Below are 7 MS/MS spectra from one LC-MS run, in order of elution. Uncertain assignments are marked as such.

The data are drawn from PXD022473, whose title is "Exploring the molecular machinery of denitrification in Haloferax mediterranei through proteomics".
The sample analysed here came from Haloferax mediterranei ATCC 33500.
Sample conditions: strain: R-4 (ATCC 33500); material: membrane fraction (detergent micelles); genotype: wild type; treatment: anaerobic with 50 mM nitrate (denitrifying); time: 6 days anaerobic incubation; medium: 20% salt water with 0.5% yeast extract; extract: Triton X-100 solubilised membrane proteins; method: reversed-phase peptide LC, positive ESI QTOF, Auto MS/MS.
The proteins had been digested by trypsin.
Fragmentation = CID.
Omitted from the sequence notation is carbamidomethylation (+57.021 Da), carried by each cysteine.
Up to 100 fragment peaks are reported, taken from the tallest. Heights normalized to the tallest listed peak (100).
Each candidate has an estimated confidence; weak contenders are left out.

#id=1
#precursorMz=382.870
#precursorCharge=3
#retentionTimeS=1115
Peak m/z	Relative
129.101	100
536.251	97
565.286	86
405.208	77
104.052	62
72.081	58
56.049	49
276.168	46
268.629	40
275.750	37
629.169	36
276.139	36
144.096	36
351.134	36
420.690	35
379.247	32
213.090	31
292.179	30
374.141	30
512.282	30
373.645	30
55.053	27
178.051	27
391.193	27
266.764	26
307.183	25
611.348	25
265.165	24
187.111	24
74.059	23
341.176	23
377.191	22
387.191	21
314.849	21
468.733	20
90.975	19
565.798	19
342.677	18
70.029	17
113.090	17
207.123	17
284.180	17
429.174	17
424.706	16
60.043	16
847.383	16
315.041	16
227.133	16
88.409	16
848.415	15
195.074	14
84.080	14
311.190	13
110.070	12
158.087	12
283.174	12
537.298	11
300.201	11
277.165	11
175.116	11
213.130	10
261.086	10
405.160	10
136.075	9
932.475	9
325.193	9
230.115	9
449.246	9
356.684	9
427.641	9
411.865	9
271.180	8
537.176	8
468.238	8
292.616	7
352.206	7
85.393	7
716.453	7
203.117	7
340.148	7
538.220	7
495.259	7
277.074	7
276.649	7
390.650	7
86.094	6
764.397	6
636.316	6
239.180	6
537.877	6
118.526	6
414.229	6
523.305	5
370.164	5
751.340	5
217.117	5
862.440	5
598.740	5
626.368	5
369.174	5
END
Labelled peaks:
* 175.116 = y1 +R
* 276.168 = y2 +T
* 405.208 = y3 +E
* 536.251 = y4 +M
* 268.629 = y4²⁺
* 847.383 = y7 +PDV
* 300.201 = b2 +KK(+43.01)
* 512.282 = b4 +PD
* 611.348 = b5 +V
* 387.191 = y3-H2O
* 283.174 = b2-NH3
* 379.247 = b3-H2O
* 495.259 = b4-NH3
* 377.191 = precursor-NH3³⁺
* 72.081 = V immonium
* 74.059 = T immonium
* 84.080 = K-NH3 immonium
* 104.052 = M immonium
Proposed peptides:
- KK(+43.01)PDVMETR (moderate)
- K(+43.01)KPDVMETR (very low)
The fragments leave the site open.
Protein's organism: Haloferax mediterranei

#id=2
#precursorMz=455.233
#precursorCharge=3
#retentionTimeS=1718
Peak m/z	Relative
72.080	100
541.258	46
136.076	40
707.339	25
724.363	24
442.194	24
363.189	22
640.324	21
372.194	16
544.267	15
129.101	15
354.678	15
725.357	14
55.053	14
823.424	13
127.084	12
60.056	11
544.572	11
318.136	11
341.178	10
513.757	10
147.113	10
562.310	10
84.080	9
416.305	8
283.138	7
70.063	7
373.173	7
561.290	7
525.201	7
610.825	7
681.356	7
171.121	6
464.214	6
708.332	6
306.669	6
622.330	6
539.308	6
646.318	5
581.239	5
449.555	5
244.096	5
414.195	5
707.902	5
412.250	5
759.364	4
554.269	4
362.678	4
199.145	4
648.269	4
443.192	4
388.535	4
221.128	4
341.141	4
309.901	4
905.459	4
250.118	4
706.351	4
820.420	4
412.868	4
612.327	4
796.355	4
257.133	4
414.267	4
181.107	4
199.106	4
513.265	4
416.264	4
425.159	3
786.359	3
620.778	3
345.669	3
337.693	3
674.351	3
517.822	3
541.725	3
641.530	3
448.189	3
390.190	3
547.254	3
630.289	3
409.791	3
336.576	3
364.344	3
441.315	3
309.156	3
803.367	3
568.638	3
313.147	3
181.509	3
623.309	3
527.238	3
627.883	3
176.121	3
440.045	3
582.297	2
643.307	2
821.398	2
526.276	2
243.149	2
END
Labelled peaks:
* 147.113 = y1 +K
* 390.190 = y3 +EN
* 561.290 = y4 +K(+43.01)
* 724.363 = y5 +Y
* 362.678 = y5²⁺
* 823.424 = y6 +V
* 526.276 = y8²⁺ +EV
* 199.106 = b2 +TP
* 313.147 = b3 +N
* 442.194 = b4 +E
* 541.258 = b5 +V
* 640.324 = b6 +V
* 129.101 = y1-H2O
* 372.194 = y3-H2O
* 373.173 = y3-NH3
* 544.267 = y4-NH3
* 706.351 = y5-H2O
* 707.339 = y5-NH3
* 905.459 = y7-NH3
* 425.159 = b4-NH3
* 622.330 = b6-H2O
* 623.309 = b6-NH3
* 786.359 = b7-NH3
* 414.195 = a4
* 513.265 = a5
* 612.327 = a6
* 449.555 = precursor-NH3³⁺
* 341.141 = internal PNE
* 70.063 = P immonium
* 72.080 = V immonium
* 84.080 = K-NH3 immonium
* 136.076 = Y immonium
Proposed peptides:
- TPNEVVYK(+43.01)ENK (high)
- TPNEVVYKENK(+43.01) (very low)
The fragments leave the site open.
Modified residues: carbamylation on K8 | Protein's organism: Haloferax mediterranei | Residues the ladder does not order: T1-P2, E9-N10

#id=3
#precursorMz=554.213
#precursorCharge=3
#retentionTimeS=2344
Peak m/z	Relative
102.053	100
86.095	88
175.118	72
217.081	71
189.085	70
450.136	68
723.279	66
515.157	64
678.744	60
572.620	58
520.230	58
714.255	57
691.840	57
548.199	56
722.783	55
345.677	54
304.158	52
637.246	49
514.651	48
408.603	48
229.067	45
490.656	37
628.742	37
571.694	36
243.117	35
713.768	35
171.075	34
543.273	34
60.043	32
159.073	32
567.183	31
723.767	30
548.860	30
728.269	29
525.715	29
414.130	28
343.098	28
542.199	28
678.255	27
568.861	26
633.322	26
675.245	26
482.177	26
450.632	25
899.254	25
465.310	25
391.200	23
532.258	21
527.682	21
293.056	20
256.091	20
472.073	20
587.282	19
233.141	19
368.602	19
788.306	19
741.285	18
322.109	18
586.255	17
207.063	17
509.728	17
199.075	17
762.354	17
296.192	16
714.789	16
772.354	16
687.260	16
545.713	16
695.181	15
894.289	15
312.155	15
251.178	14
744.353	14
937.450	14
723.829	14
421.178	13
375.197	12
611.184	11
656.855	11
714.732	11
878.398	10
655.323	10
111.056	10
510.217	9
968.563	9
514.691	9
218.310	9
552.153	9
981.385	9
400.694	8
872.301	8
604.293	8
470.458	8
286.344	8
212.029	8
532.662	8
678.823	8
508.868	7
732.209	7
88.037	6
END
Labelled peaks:
* 175.118 = y1 +R
* 304.158 = y2 +E
* 391.200 = y3 +S
* 520.230 = y4 +E
* 633.322 = y5 +L
* 762.354 = y6 +E
* 687.260 = y11²⁺
* 722.783 = y12²⁺ +A
* 217.081 = b2 +SE
* 675.245 = b6
* 899.254 = b8 +AD(+37.96)
* 744.353 = y6-H2O
* 678.255 = y11-H2O²⁺
* 678.744 = y11-NH3²⁺
* 713.768 = y12-H2O²⁺
* 714.255 = y12-NH3²⁺
* 199.075 = b2-H2O
* 728.269 = b7-H2O
* 60.043 = a1
* 189.085 = a2
* 548.199 = precursor-H2O³⁺
* 86.095 = L/I immonium
* 102.053 = E immonium
* 723.279 = y12²⁺ M+1
Proposed peptides:
- SEAEEEADELESER, carrying a potassium ion in place of a proton (+37.956 Da) at an undetermined site (high)
Protein's organism: Haloferax mediterranei

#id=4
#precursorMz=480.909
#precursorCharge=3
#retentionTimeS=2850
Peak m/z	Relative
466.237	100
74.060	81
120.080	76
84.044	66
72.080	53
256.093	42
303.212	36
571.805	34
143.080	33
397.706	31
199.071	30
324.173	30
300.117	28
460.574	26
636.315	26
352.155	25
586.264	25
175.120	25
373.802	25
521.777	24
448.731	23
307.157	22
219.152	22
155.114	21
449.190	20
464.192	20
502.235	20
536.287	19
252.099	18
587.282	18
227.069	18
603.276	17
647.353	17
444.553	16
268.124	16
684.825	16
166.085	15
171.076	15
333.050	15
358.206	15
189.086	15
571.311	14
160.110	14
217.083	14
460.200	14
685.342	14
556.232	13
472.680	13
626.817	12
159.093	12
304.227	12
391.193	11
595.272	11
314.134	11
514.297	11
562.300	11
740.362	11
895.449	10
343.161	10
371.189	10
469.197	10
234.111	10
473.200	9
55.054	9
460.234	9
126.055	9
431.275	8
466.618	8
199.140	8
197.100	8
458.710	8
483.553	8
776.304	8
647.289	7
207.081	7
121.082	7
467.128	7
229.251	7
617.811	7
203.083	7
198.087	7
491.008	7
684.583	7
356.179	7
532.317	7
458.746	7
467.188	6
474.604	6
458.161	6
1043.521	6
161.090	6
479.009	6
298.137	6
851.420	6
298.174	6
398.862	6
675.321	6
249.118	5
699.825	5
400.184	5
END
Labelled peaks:
* 175.120 = y1 +R
* 303.212 = y2 +K
* 431.275 = y3 +Q
* 532.317 = y4 +T
* 647.353 = y5 +D
* 324.173 = y5²⁺
* 397.706 = y6²⁺ +F
* 895.449 = y7 +T
* 521.777 = y8²⁺ +F
* 571.311 = y9²⁺ +V
* 626.817 = y10²⁺ +E(-18.01)
* 189.086 = b2 +TS
* 300.117 = b3 +E(-18.01)
* 562.300 = y9-H2O²⁺
* 617.811 = y10-H2O²⁺
* 171.076 = b2-H2O
* 74.060 = a1
* 161.090 = a2
* 298.137 = internal SE(-18.01)V
* 358.206 = internal TQK
* 72.080 = V immonium
* 84.044 = Q-NH3 immonium
* 120.080 = F immonium
Proposed peptides:
- TSE(-18.01)VFTFDTQKR (low)
- TSEVFT(-18.01)FDTQKR (low)
The fragments leave the site open.

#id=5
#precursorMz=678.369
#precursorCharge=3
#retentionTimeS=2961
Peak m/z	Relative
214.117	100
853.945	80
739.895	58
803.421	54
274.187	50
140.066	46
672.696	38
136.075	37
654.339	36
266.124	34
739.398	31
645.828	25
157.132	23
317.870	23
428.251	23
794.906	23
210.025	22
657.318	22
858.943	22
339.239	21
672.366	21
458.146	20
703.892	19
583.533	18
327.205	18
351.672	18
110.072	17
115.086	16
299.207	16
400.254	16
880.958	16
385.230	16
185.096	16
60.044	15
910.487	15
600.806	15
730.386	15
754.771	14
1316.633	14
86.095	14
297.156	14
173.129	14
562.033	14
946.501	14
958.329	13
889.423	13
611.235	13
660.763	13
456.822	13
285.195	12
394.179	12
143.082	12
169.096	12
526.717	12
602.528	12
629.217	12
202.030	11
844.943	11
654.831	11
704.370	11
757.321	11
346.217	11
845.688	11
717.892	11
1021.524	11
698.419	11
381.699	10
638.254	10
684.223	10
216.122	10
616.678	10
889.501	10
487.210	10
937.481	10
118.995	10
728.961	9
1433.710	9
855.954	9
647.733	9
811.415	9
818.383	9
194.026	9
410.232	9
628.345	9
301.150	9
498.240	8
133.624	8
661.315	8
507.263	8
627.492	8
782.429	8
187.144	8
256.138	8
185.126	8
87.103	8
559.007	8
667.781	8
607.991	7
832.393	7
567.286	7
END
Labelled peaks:
* 274.187 = y2 +VR
* 811.415 = y6
* 654.339 = y10²⁺
* 703.892 = y11²⁺ +V
* 739.398 = y12²⁺ +A
* 803.421 = y13²⁺ +Q
* 853.945 = y14²⁺ +T
* 910.487 = y15²⁺ +L
* 143.082 = b2 +AA
* 214.117 = b3 +A
* 327.205 = b4 +L
* 428.251 = b5 +T
* 1021.524 = y8-H2O
* 645.828 = y10-NH3²⁺
* 730.386 = y12-H2O²⁺
* 794.906 = y13-NH3²⁺
* 844.943 = y14-H2O²⁺
* 937.481 = y16-NH3²⁺
* 410.232 = b5-H2O
* 115.086 = a2
* 299.207 = a4
* 400.254 = a5
* 672.366 = precursor-H2O³⁺
* 672.696 = precursor-NH3³⁺
* 301.150 = internal TQA
* 86.095 = L/I immonium
* 110.072 = H immonium
Proposed peptides:
- AAALTQAVPK(+43.01)IDRHEDVR (high)
Modified residues: carbamylation on K10 | Protein's organism: Haloferax mediterranei | Residues the ladder does not order: P9-D12, R13-D16, V17-R18

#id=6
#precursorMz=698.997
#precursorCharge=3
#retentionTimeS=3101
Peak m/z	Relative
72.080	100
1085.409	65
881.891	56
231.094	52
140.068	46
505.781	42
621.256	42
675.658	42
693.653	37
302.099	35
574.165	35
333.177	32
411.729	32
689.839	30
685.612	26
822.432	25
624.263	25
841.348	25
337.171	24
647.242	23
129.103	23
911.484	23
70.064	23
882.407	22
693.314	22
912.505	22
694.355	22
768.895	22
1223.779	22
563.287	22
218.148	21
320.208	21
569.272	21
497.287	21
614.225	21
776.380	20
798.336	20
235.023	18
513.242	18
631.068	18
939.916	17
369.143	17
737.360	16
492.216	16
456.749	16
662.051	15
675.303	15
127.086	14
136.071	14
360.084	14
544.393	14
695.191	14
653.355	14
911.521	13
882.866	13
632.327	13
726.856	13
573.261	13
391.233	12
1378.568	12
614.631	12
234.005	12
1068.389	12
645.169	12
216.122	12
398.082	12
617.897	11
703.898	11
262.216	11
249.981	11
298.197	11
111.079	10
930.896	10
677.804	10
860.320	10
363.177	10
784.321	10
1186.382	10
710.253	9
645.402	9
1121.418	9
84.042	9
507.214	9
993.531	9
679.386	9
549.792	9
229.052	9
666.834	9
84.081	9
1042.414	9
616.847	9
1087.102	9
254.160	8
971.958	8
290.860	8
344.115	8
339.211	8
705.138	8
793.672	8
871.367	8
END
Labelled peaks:
* 218.148 = y2 +KA
* 333.177 = y3 +D
* 911.484 = y8
* 505.781 = y9²⁺ +V
* 563.287 = y10²⁺ +D
* 363.177 = b2 +(+43.01)-YR
* 492.216 = b3 +E
* 621.256 = b4 +E
* 784.321 = b5 +Y
* 841.348 = b6 +G
* 1085.409 = b8 +ED
* 881.891 = b14²⁺
* 993.531 = y9-NH3
* 1068.389 = b8-NH3
* 930.896 = b15-NH3²⁺
* 693.314 = precursor-NH3³⁺
* 70.064 = P immonium
* 72.080 = V immonium
* 84.081 = K-NH3 immonium
* 693.653 = precursor-NH3³⁺ M+1
Proposed peptides:
- (+43.01)-YREEYGEDVPLRPDDKA (high)
Modified residues: carbamylation on the N-terminus | Protein's organism: Haloferax mediterranei | Residues the ladder does not order: Y1-R2, P10-D14, K16-A17

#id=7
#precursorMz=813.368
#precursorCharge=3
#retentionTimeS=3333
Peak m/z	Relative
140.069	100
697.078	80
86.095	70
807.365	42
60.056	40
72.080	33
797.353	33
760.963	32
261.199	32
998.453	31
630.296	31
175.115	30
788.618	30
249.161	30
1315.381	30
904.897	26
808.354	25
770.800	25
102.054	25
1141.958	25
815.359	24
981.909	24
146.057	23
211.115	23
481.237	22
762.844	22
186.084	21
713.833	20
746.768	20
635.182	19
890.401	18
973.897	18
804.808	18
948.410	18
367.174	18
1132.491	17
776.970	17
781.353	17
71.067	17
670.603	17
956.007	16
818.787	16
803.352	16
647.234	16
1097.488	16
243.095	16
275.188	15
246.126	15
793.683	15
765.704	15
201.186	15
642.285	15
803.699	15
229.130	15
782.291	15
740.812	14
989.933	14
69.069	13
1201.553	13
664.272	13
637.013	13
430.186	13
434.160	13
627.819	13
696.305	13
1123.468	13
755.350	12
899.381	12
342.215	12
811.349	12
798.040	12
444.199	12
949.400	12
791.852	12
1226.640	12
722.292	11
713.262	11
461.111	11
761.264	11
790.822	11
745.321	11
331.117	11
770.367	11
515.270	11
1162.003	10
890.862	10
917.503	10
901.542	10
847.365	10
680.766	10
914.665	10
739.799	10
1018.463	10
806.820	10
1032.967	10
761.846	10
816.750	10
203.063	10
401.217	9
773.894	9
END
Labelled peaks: none made
Proposed peptides: not identified